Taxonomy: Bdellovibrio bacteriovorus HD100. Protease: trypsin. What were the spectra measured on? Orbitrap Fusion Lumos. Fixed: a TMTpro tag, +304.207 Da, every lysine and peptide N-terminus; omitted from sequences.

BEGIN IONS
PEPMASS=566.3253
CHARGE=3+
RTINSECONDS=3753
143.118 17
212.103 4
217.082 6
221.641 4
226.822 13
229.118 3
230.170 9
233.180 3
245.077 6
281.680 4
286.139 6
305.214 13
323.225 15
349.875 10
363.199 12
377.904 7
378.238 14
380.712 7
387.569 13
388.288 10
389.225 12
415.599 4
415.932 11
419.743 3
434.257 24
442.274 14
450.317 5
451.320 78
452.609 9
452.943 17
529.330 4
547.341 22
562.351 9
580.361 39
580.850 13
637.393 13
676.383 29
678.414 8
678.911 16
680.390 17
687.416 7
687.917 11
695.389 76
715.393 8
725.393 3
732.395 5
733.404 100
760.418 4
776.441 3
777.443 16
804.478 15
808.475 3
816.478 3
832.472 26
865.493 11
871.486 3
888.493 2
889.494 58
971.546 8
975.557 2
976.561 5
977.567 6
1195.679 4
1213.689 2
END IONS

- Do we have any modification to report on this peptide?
  No, none.

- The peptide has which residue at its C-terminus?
  K, lysine.

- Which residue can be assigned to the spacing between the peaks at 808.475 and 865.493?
  A residue mass of 57.021, that of glycine (G), matches the observed gap of 57.018.

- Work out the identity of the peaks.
  733.404 b(4), 451.320 y(1), 695.389 y(3), 889.494 b(6), 580.361 y(2), 676.383 b(3), 832.472 b(5), 434.257 b(1), 547.341 b(2), 804.478 a(5), 305.214 intact tag, 865.493 y(5), 562.351 y(2)-18, 715.393 b(4)-18, 286.139 internal EGV, 245.077 internal DE, 217.082 internal DE-28, 529.330 b(2)-18, 281.680 y(2)-18^2+, 808.475 y(4), 229.118 internal ID, 871.486 b(6)-18

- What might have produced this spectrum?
  ELEGVGIDEK
Assignment confidence: 99%

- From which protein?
  SCO1/SenC family protein (Bd0285, Q6MR16), residues 47 to 56.

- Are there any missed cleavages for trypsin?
  No missed sites.

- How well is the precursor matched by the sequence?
  The expected m/z is 566.3253, making the error 0.0 ppm.

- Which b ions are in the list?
  b1, b2, b3, b4, b5 and b6.